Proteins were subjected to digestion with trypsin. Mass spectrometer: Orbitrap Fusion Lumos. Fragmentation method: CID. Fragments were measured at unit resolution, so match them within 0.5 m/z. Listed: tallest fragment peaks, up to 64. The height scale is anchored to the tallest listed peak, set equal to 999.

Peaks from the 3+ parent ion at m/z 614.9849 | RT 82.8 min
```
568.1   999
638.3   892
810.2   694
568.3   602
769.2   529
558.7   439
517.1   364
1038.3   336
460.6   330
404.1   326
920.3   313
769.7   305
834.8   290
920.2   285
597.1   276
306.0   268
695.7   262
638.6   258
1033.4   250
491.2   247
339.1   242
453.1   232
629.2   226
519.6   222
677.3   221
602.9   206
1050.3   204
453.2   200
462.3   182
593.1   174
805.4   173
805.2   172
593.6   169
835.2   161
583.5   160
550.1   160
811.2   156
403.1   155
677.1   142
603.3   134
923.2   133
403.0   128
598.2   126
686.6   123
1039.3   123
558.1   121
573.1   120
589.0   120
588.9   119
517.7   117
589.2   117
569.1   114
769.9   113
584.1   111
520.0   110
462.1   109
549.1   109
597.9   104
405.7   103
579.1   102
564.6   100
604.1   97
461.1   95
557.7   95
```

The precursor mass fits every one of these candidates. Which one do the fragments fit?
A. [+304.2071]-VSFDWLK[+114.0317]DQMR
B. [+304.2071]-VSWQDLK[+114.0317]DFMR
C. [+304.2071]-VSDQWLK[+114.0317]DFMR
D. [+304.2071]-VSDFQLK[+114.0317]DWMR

B.

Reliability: 0.90
Ion assignments: 306.0 = y(2); 453.1 = y(3); 568.1 = y(4); 810.2 = y(5); 405.7 = y(5) 2+; 462.3 = y(6) 2+; 1038.3 = y(7); 519.6 = y(7) 2+; 583.5 = y(8) 2+; 404.1 = b(1); 491.2 = b(2); 677.3 = b(3); 805.4 = b(4); 920.3 = b(5); 460.6 = b(5) 2+; 1033.4 = b(6); 517.1 = b(6) 2+; 638.3 = b(7) 2+; 695.7 = b(8) 2+; 769.2 = b(9) 2+; 834.8 = b(10) 2+; 550.1 = y(4)-H2O; 811.2 = y(5) isotope; 1039.3 = y(7) isotope